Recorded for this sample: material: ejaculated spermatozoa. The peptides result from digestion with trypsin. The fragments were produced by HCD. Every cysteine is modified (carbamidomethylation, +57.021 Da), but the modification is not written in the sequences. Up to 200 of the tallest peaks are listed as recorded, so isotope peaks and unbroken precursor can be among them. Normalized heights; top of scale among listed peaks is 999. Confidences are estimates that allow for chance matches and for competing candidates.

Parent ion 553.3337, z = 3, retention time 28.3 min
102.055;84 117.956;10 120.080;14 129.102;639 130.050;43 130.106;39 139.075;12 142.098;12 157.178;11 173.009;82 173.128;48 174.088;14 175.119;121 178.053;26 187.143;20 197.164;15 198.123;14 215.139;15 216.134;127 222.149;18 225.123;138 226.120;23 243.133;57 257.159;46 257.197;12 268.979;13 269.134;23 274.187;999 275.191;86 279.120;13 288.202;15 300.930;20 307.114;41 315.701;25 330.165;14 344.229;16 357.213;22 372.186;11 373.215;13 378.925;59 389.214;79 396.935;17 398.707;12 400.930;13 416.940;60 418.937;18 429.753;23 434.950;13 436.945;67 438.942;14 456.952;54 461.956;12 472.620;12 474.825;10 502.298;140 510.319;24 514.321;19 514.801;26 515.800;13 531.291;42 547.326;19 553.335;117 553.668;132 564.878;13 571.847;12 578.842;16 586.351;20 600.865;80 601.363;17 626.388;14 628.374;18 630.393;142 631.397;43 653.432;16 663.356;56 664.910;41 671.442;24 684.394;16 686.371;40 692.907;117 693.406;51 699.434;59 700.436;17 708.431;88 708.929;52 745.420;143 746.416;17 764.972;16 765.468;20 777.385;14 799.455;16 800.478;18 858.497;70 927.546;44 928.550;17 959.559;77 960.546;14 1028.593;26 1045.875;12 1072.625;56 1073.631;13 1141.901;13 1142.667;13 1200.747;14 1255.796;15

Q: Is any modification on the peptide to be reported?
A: Yes, it is modified: acetylation on the N-terminus.

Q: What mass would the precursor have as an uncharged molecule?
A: 1656.979 Da [(m/z − 1.00728) × 3].

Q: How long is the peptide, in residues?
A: Peptide length = 14 residues.

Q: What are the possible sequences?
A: (+42.01)-SLSKKLTLDKLDVR
Match probability: 0.99

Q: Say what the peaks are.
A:
a1 102.055
b1 130.050
y1 175.119
int SK-H2O 198.123
a2 215.139
int SK 216.134
b2-H2O 225.123
b2 243.133
y2-NH3 257.159
int KK 257.197
y2 274.187
y2 isotope 275.191
y5^2+ 315.701
b3 330.165
int SKK 344.229
int LDK 357.213
y3-NH3 372.186
y6^2+ 373.215
y3 389.214
y7^2+ 429.753
y12^3+ 472.620
y4 502.298
y13^3+ 510.319
b9^2+ 514.801
prec-H2O^3+ 547.326
prec^3+ 553.335
prec^3+ isotope 553.668
b10^2+ 578.842
b5 586.351
y10^2+ 600.865
y10^2+ isotope 601.363
b11-H2O^2+ 626.388
y5 630.393
y5 isotope 631.397
y11^2+ 664.910
a6 671.442
b12-NH3^2+ 684.394
b12^2+ 692.907
b12^2+ isotope 693.406
b6 699.434
b6 isotope 700.436
y12^2+ 708.431
y12^2+ isotope 708.929
y6 745.420
y13^2+ 764.972
y13^2+ isotope 765.468
b7 800.478
y7 858.497
y8 959.559
b9 1028.593
y9 1072.625
y9 isotope 1073.631
y10 1200.747